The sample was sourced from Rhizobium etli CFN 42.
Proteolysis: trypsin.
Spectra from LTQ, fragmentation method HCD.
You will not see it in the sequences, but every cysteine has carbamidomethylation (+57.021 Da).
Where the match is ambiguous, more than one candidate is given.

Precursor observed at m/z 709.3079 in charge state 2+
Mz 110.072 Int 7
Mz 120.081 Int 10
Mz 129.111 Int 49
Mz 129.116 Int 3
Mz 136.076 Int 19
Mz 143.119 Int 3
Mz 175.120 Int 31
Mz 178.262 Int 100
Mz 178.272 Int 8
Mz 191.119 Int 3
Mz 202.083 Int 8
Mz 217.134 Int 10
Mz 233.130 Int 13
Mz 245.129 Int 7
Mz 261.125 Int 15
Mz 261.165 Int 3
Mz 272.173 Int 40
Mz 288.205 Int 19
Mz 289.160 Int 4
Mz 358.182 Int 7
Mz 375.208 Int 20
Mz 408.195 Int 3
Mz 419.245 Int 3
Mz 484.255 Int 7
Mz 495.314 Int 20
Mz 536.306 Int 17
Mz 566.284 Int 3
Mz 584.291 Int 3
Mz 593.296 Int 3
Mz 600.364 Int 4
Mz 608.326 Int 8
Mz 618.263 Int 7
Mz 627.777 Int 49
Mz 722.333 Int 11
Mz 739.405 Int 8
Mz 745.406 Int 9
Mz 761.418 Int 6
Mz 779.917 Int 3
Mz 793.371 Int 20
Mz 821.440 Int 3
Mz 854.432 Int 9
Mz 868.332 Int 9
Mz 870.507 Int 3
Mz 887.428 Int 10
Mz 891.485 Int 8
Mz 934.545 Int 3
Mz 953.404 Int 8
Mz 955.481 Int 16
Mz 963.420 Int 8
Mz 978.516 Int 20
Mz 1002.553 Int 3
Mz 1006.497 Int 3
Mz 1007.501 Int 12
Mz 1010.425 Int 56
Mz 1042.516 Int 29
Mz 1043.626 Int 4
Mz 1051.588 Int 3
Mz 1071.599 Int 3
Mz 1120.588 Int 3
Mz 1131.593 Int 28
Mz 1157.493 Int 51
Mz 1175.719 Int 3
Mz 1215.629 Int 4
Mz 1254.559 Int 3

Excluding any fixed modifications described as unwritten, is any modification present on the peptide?
Yes; deamidation on Q8.

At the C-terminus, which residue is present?
Arginine, written R.

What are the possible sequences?
YPFGCAEQ(+0.98)TTSR
Posterior probability: 0.95

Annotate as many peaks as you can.
1010.425 is y9, 1157.493 is y10, 627.777 is y11++, 175.120 is y1, 793.371 is y7, 136.076 is Y immonium, 261.125 is b2, 233.130 is a2, 722.333 is y6, 120.081 is F immonium, 953.404 is y8, 1254.559 is y11, 593.296 is y5, 408.195 is b3

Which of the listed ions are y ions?
y1, y5, y6, y7, y8, y9, y10 and y11.

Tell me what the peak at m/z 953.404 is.
The m/z 953.404 peak is y8, meaning the last 8 residues (CAEQTTSR), charge 1+.

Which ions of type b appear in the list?
b2 and b3.

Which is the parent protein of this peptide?
Hypothetical conserved protein (RHE_PE00010, Q2K005), residues 1368 to 1379.